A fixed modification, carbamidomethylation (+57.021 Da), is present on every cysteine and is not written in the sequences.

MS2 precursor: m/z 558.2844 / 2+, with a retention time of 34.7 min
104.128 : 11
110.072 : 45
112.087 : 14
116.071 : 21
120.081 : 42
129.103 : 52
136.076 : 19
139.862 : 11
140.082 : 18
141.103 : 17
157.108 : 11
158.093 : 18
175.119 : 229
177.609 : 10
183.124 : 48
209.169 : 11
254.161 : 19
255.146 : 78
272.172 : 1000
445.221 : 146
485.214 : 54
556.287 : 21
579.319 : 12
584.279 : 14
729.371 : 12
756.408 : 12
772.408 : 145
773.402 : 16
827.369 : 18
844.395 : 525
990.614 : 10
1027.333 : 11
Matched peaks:
  175.119 y1
  272.172 y2
  183.124 b1
  445.221 b3
  729.371 b6
  844.395 b7
  157.108 y1-H2O
  158.093 y1-NH3
  254.161 y2-H2O
  255.146 y2-NH3
  485.214 b4-NH3
  584.279 b5-NH3
  827.369 b7-NH3
  112.087 imm R-NH3
  120.081 imm F
Candidate: [Delta:H(2)C(2)]-RFDGVQDPR
How sure: likely, 80%
Other contenders: something unlisted [unlikely, 20%]

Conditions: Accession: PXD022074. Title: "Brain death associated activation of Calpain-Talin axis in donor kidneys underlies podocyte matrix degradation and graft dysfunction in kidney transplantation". This sample is of Homo sapiens origin. Experimental condition: run type: fraction series; material: kidney cortex biopsy, pooled; fraction: gel slice 20. The proteins had been digested by trypsin. The spectra were recorded on Q Exactive HF.